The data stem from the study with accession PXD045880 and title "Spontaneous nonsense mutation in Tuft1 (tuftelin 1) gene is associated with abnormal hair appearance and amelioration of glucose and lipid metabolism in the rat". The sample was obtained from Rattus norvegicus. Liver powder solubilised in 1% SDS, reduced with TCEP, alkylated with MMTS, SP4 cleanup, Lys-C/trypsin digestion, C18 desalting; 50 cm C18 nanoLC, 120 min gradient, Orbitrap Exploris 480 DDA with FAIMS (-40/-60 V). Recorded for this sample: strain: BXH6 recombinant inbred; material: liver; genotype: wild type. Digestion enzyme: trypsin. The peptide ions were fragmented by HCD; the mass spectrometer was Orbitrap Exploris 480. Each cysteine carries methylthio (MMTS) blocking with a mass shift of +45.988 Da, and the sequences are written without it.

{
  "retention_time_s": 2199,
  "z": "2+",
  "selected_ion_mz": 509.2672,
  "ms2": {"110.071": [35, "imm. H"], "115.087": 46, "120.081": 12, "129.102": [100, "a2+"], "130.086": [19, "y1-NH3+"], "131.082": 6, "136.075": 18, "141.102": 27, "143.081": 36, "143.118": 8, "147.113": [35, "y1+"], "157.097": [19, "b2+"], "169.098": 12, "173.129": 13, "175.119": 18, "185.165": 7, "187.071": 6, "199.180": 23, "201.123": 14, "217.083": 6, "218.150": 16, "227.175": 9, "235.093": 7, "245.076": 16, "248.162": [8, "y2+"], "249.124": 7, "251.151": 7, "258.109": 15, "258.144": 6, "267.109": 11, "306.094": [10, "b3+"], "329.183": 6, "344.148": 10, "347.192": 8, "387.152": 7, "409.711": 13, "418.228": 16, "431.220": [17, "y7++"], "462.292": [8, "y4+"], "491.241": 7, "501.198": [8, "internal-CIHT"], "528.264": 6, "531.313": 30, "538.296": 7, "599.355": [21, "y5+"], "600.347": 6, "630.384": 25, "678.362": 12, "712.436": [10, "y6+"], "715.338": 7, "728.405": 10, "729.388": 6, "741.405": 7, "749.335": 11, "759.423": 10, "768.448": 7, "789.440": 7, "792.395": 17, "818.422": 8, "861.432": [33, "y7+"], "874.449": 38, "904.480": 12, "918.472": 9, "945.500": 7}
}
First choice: GVCIHTLTK [highly likely, 95%]
Mods: only the fixed ones; Elemental formula: C43H76N12O12S2; Calculated monoisotopic mass: 1016.5147 Da; Error: +5.0 ppm; Share of listed intensity explained: 33%; Bond coverage: 6 of 8; Organism: Rattus norvegicus
Apparently also in the isolation window: AADEVLAEAK (2+), giving b2+ 143.081, y2+ 218.150, b3+ 258.109, y3+ 347.192, b4+ 387.152, y4+ 418.228, y5+ 531.313, y6+ 630.384, y7+ 759.423, y8+ 874.449